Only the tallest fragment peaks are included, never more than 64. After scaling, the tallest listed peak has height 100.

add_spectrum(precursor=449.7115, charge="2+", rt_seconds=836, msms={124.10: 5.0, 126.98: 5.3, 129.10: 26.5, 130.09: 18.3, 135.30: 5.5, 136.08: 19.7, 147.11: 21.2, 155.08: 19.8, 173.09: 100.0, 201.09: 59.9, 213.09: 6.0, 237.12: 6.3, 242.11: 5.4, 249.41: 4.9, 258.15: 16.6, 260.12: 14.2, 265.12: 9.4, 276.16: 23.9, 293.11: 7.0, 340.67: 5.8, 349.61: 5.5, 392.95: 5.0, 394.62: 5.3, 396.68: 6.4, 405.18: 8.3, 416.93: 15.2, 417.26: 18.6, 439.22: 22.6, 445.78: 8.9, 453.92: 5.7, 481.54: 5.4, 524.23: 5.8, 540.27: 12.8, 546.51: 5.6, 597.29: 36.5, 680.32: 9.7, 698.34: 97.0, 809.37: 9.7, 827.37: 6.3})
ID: AETGTYEK
Certainty: confident
Lower-ranked matches: none
Modified residues: none | Formula: C38H59N9O16 | Calculated monoisotopic mass: 897.4080 Da | Precursor mass error: +0.5 ppm | Backbone bonds with an ion: 7 of 7 | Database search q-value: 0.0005 | Taxon: Trichoplusia ni | Neutral mass: 897.408 Da
Fragment annotation: 129.10 is y1-H2O, 130.09 is y1-NH3, 136.08 is Y immonium, 147.11 is y1, 173.09 is a2, 201.09 is b2, 237.12 is int(TY-CO), 242.11 is int(TGT-H2O), 258.15 is y2-H2O, 260.12 is int(TGT), 265.12 is int(TY), 276.16 is y2, 293.11 is int(YE), 340.67 is y6-H2O++, 439.22 is y3, 540.27 is y4, 597.29 is y5, 680.32 is y6-H2O, 698.34 is y6, 809.37 is y7-H2O, 827.37 is y7

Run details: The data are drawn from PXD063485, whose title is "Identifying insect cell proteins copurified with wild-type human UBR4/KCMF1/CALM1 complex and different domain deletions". The analysed material came from Trichoplusia ni. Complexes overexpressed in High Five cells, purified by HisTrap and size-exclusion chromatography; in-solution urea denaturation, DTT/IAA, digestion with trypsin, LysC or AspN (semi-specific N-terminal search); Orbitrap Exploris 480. Recorded for this sample: strain: High Five cells; material: purified recombinant human UBR4/KCMF1/CALM1 complex with copurified insect proteins; extract: HisTrap affinity and size-exclusion purification. Protein digestion was performed with trypsin. For these measurements the instrument was Orbitrap Exploris 480 and fragmentation was done by HCD.